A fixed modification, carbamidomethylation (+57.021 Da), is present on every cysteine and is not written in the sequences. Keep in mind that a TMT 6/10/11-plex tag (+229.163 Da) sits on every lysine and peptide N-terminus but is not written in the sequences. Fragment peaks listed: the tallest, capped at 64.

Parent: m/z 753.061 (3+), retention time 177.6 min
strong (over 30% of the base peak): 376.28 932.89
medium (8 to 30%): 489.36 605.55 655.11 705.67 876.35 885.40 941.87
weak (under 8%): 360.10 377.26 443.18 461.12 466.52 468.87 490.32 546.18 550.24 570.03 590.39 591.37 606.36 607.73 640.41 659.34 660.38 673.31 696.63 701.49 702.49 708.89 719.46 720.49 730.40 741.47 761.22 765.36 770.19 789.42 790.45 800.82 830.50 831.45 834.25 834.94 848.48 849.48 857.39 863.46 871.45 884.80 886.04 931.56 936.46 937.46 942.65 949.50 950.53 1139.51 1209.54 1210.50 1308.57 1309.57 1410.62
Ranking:
1. EVMAEFSDAVTEETLK | 99%
Modifications: only the fixed ones
Backbone bonds with an ion: 9 of 15
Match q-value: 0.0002
From protein: Prolyl 3-hydroxylase OGFOD1 (OGFOD1, Q8N543)
Measured neutral mass: 2256.161 Da
Order taken from the database: E1-E5, S7-A9
Ion assignments: y1 (376.28), y2 (489.36), y3 (590.39), y4 (719.46), y5 (848.48), y6 (949.50), b5 (789.42), b6 (936.46), b9 (1209.54), b9^2+ (605.55), b10 (1308.57), b10^2+ (655.11), b11^2+ (705.67), b14^2+ (885.40), b15^2+ (941.87), y4-H2O (701.49), y6-H2O (931.56), b14-H2O^2+ or b14-NH3^2+ (876.35), b15-H2O^2+ or b15-NH3^2+ (932.89), y1 13C (377.26), y2 13C (490.32), y3 13C (591.37), y4 13C (720.49), y5 13C (849.48), y6 13C (950.53)

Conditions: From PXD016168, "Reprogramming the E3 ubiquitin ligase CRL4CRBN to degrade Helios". Organism: Homo sapiens. Sample conditions: run type: fraction series; strain: Jurkat; material: cells; health: T-cell acute lymphoblastic leukemia cell line; time: 4 hours; tmt channels: vehicle (DMSO) x3, ALV1 1 µM, ALV2 1 µM; fraction: 1. The digestion used trypsin. Spectra were recorded on Orbitrap Fusion Lumos using CID fragmentation. Low-resolution MS/MS; allow 0.5 m/z on fragment masses.